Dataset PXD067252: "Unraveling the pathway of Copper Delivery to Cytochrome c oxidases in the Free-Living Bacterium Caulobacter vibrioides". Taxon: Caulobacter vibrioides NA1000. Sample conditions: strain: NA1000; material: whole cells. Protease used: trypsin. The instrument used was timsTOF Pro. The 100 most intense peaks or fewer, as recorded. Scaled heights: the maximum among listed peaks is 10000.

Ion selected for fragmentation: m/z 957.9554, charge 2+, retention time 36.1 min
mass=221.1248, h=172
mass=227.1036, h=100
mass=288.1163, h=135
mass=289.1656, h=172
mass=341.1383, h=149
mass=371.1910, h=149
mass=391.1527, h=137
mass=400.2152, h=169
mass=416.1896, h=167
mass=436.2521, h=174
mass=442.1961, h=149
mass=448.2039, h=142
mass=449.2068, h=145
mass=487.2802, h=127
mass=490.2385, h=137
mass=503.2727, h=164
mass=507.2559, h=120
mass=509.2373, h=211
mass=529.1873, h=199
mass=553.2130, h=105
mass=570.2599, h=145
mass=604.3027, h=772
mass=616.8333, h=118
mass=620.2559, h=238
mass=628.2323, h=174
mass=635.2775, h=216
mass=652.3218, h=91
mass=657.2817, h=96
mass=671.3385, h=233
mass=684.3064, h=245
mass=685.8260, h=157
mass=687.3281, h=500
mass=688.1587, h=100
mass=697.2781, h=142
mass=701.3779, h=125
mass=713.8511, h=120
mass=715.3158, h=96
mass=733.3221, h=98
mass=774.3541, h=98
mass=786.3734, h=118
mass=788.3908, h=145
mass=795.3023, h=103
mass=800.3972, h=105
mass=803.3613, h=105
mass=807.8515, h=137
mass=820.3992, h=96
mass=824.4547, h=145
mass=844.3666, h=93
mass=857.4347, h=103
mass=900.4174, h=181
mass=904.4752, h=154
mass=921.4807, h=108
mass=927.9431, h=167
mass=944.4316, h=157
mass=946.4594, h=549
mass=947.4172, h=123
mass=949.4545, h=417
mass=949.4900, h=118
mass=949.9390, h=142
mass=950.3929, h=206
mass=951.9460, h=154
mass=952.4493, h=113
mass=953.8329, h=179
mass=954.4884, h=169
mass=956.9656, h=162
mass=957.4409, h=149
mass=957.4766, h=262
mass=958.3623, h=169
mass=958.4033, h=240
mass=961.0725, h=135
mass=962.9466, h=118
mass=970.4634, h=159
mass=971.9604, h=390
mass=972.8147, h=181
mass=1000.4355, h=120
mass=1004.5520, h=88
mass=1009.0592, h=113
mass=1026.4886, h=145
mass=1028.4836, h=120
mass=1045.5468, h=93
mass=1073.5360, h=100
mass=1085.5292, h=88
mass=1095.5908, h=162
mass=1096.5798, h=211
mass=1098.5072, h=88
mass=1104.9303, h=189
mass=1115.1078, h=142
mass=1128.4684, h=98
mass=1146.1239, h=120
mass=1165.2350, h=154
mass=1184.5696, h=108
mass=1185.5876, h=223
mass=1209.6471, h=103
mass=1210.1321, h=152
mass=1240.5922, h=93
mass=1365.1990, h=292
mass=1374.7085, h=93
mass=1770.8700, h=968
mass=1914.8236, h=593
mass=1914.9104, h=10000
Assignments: 289.1656 = y2, 490.2385 = b5, 671.3385 = y6-H2O, 684.3064 = b7, 713.8511 = b14^2, 800.3972 = y7-H2O, 946.4594 = y9, 949.4545 = precursor-NH3^2, 1026.4886 = b10, 1028.4836 = y10-NH3, 1045.5468 = y10, 1770.8700 = y16
What it could be:
- GSPTFGHWVGAELSAENR, good, 90%
Chemical formula: C84H123N25O27; Calculated monoisotopic mass: 1913.9020 Da; Bonds covered: 8 of 17; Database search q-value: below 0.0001; Protein match: dTDP-4-dehydrorhamnose 3,5-epimerase (CCNA_03748, A0A0H3CD10); Location: 91-108; Precursor neutral mass: 1913.896 Da